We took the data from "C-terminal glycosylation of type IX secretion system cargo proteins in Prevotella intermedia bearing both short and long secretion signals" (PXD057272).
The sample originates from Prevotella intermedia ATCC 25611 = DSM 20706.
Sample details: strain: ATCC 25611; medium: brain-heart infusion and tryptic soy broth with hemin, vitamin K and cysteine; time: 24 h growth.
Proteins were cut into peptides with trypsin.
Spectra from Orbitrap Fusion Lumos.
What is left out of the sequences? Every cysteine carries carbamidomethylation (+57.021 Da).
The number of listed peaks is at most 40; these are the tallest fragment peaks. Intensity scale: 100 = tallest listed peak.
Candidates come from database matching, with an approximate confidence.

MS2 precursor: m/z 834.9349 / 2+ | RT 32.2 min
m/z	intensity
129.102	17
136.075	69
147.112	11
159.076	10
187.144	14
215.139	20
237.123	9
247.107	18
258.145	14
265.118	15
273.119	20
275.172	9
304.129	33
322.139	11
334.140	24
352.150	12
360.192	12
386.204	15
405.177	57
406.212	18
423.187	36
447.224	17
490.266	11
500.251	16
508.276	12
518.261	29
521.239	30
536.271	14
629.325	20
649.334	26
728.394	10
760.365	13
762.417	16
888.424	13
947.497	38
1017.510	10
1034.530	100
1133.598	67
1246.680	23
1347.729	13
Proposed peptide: ASYTLVSGQLKDMQK - very high, 99%
Precursor mass error: -0.0 ppm
Matched intensity: 88%
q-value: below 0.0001
Order not fixed by the main ion series: A1-S2, G8-Q9
Peak annotations: y1-H2O at 129.10; Y immonium at 136.08; y1 at 147.11; b2 at 159.08; TL-CO internal at 187.14; TL internal at 215.14; YT-CO internal at 237.12; YT-H2O internal at 247.11; y2-NH3 at 258.15; YT internal at 265.12; SGQ internal at 273.12; y2 at 275.17; b3-H2O at 304.13; b3 at 322.14; SYT-H2O internal at 334.14; SYT internal at 352.15; SGQL internal at 386.20; b4-H2O at 405.18; y3 at 406.21; b4 at 423.19; a5 at 508.28; b5-H2O at 518.26; y4 at 521.24; b5 at 536.27; y5 at 649.33; y6 at 762.42; y8 at 947.50; y9-NH3 at 1017.51; y9 at 1034.53; y10 at 1133.60; y11 at 1246.68; y12 at 1347.73